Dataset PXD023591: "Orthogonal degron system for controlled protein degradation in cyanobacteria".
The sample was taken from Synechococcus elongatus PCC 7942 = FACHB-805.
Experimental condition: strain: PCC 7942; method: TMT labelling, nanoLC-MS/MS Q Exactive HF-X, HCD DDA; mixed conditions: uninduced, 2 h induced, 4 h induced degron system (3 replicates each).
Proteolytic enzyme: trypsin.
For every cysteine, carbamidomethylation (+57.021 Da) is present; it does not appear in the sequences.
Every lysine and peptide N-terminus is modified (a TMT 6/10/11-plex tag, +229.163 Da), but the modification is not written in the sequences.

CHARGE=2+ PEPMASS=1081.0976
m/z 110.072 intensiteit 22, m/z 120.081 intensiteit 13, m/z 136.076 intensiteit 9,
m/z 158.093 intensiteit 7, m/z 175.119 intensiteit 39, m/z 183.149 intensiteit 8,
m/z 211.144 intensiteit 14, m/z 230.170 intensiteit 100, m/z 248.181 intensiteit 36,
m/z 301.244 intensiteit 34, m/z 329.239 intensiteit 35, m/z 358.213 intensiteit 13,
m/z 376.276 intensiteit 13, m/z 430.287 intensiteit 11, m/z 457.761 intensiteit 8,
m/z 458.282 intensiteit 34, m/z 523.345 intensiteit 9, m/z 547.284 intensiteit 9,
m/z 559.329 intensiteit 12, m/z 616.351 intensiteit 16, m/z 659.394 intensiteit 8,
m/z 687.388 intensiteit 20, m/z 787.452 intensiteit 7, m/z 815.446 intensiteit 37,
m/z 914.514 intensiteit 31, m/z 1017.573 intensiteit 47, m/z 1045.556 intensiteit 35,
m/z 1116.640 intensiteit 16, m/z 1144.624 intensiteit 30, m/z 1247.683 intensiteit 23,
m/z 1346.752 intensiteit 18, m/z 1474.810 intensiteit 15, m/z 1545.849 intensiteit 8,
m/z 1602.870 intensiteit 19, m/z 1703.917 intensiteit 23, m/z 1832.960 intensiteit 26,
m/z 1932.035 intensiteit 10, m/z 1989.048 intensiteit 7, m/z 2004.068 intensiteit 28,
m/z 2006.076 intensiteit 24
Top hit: VETGAQVMVPLFISVGER (confident)
PTMs: only the fixed ones; Elemental formula: C94[13C]4H162N23[15N]O28S; Theoretical neutral mass: 2160.1816 Da; Error: -0.4 ppm; Cleavages seen: 11 of 17; Organism: Synechococcus elongatus; Residues the ladder does not order: P10-I13, S14-E17
Fragment assignments: 120.081 immonium F; 158.093 y1-NH3; 175.119 y1; 183.149 internal PL-CO; 211.144 internal PL; 230.170 tag ion; 301.244 a1; 329.239 b1; 358.213 internal PLF; 430.287 a2; 458.282 b2; 547.284 y5; 559.329 b3; 616.351 b4; 659.394 a5; 687.388 b5; 787.452 a6; 815.446 b6; 914.514 b7; 1017.573 y9; 1045.556 b8; 1116.640 y10; 1144.624 b9; 1247.683 y11; 1346.752 y12; 1474.810 y13; 1545.849 y14; 1602.870 y15; 1703.917 y16; 1832.960 y17